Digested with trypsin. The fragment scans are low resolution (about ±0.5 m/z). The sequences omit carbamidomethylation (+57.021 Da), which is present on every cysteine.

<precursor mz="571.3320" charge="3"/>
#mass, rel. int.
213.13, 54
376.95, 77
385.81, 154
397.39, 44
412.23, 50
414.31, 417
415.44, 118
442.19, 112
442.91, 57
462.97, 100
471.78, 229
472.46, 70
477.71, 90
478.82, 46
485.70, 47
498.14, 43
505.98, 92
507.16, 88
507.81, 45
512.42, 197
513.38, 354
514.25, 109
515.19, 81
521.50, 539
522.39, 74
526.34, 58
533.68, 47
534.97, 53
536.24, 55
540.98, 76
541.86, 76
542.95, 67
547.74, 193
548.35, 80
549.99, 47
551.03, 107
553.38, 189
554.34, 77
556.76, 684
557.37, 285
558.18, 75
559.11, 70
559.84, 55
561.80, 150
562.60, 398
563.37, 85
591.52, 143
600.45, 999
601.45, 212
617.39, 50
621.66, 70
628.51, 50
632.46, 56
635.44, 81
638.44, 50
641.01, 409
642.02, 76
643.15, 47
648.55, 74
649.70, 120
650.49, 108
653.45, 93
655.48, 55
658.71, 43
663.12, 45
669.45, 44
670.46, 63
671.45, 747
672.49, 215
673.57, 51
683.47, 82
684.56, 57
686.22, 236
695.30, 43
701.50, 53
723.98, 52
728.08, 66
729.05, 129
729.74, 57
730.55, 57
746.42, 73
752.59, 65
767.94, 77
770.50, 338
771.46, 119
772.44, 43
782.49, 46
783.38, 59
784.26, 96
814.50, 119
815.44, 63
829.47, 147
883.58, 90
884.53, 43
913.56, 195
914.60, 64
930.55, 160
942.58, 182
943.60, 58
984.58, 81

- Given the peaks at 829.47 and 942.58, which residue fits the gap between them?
  The gap comes to 113.11. The residue that fits is leucine or isoleucine (L/I), residue mass 113.08.

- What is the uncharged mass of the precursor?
  Neutral mass: 1710.974 Da; formula: (m/z − 1.00728) × 3.

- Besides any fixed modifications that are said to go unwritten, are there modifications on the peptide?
  No modifications to list.

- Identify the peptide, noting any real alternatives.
  KVGEAGTSVLVASVPVAK
Confidence: 99%
Could also be: none

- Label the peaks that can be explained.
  {"y8^2": 385.81, "y4 or b4": 414.31, "y9^2": 442.19, "b10-H2O^2": 462.97, "b10^2": 471.78, "b11-H2O^2": 512.42, "y5": 513.38, "y5+i": 514.25, "b11^2": 521.50, "b12^2": 556.76, "b13-H2O^2": 591.52, "y6": 600.45, "y6+i": 601.45, "b14-H2O^2 or y14-H2O^2": 641.01, "y7-H2O": 653.45, "y7": 671.45, "y7+i": 672.49, "y8": 770.50, "y8+i": 771.46, "b9": 829.47, "y9": 883.58, "y9+i": 884.53, "b10": 942.58, "b10+i": 943.60}

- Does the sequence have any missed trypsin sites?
  Missed after K1; count 1.

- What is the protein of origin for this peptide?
  Endoplasmic reticulum resident protein 29 C-terminal domain-containing protein (CHLRE_02g098800v5, A0A2K3E246), residues 114 to 131.